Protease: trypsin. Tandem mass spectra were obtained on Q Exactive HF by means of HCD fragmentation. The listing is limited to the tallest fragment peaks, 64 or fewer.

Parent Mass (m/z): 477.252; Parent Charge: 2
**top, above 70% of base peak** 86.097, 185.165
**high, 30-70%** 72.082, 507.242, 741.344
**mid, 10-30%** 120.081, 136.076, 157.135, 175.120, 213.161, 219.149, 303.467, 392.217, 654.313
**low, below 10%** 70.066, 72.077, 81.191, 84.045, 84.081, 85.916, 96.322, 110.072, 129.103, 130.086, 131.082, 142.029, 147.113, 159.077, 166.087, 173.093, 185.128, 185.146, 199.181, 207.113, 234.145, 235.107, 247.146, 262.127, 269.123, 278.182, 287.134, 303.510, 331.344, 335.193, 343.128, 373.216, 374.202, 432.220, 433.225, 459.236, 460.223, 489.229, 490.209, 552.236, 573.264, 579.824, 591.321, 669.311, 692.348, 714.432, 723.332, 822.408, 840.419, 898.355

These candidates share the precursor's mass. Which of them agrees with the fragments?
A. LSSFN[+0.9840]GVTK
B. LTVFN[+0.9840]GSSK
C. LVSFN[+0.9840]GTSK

C, peptide LVSFN[+0.9840]GTSK.

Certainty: 99%
Peak labels: 72.08 imm(V); 84.08 imm(K-NH3); 86.10 imm(L/I); 120.08 imm(F); 129.10 y1-H2O; 130.09 y1-NH3; 131.08 internal GT-CO; 147.11 y1; 159.08 internal GT; 185.17 a2; 207.11 internal SF-CO; 213.16 b2; 234.15 y2; 235.11 internal SF; 335.19 y3; 374.20 y4-H2O; 392.22 y4; 489.23 y5-H2O; 490.21 y5-NH3; 507.24 y5; 654.31 y6; 723.33 y7-H2O; 741.34 y7; 822.41 y8-H2O; 840.42 y8